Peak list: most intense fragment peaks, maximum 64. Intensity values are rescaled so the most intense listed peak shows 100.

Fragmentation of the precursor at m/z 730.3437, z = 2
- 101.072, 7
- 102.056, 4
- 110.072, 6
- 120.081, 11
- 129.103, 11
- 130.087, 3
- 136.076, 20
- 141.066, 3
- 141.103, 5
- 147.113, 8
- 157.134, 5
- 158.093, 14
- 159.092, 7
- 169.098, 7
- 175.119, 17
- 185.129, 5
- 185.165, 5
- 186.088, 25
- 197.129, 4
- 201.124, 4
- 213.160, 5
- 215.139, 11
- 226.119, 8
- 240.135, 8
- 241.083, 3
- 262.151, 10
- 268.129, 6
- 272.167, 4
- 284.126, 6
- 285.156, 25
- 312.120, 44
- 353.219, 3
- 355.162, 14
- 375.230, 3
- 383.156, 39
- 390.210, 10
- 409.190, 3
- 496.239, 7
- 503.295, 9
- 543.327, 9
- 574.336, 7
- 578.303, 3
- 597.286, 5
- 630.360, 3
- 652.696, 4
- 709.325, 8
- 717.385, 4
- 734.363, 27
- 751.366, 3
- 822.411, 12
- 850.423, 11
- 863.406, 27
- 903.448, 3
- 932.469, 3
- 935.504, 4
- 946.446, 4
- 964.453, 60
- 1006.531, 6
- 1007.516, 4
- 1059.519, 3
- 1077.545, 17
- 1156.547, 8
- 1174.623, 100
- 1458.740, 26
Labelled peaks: y1 +R at 175.119 | y2 +S at 262.151 | y3 +Q at 390.210 | y4 +L at 503.295 | y5 +A at 574.336 | y6 +C[Carbamidomethyl] at 734.363 | y7 +E at 863.406 | y8 +T at 964.453 | y9 +L at 1077.545 | b2 +[Gln->pyro-Glu]-QE at 241.083 | b3 +A at 312.120 | b4 +A at 383.156 | b5 +L at 496.239 | b6 +T at 597.286 | y1-17 at 158.093 | y8-18 at 946.446 | y9-18 at 1059.519 | a3 at 284.126 | a4 at 355.162 | int. AL-28 at 157.134 | int. AL at 185.129 | int. LT-18 at 197.129 | int. LT at 215.139 | immonium Q at 101.072 | immonium E at 102.056
Suggested sequence: [Gln->pyro-Glu]-QEAALTEC[Carbamidomethyl]ALQSR
Reliability: confident
Mods: cyclisation to pyroglutamate on the N-terminus and carbamidomethylation on C8
Elemental formula: C59H98N18O23S
Calculated mass: 1458.6773 Da
Share of listed intensity explained: 48%
Cleavages seen: 11 of 12
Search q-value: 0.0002
From protein: C-CAP/cofactor C-like domain-containing protein (Tb10.61.2870, Q388J8)
Observed mass: 1458.673 Da
Order not shown by the fragments: Q1-E2

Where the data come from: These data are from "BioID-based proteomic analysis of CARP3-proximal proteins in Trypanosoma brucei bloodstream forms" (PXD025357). The specimen is from Trypanosoma brucei. Conditions of this sample: material: cells; time: bloodstream form. The protease used was trypsin. Source instrument: Q Exactive. The peak lists were processed by MaxQuant, which moves fragments of known charge to their 1+ m/z.